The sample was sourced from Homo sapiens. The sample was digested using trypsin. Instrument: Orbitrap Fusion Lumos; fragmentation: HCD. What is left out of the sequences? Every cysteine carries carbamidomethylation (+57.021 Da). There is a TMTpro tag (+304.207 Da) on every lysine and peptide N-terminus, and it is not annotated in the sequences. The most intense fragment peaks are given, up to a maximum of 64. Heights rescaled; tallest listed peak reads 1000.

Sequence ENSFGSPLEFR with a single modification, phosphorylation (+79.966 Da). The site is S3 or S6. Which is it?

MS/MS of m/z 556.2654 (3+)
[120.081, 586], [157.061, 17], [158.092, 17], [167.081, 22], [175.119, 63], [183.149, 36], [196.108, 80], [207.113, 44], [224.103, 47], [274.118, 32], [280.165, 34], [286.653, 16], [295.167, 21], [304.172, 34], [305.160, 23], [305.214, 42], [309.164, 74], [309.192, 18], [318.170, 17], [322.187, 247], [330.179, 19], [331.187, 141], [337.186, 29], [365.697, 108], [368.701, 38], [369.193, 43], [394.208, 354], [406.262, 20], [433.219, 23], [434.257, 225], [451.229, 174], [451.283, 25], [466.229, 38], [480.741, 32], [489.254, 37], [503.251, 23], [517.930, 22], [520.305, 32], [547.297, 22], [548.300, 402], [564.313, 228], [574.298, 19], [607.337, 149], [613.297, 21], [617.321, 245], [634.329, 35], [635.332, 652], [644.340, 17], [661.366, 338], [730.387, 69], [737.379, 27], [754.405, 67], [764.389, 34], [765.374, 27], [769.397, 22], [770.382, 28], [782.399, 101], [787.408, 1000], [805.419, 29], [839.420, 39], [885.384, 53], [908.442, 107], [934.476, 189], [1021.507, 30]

S6 accounts for b3 at 635.332, b4 at 782.399 and y7 at 885.384, which S3 cannot do. With the modification at S6, the peptide reads ENSFGS[+79.9663]PLEFR.

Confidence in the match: confident, 99%
Marked peaks: 120.081 F immonium, 158.092 y1-NH3, 175.119 y1, 305.160 y2-NH3, 305.214 tag ion, 322.187 y2, 331.187 y5²⁺, 365.697 y6-H3PO4²⁺, 394.208 y7-H3PO4²⁺, 406.262 a1, 433.219 y3-H2O, 434.257 b1, 451.229 y3, 520.305 a2, 548.300 b2, 564.313 y4, 607.337 a3, 617.321 b3-H2O, 635.332 b3, 644.340 y5-NH3, 661.366 y5, 730.387 y6-H3PO4, 754.405 a4, 764.389 b4-H2O, 765.374 b4-NH3, 782.399 b4, 787.408 y7-H3PO4, 839.420 b5, 885.384 y7, 908.442 b6-H3PO4, 934.476 y8-H3PO4, 1021.507 y9-H3PO4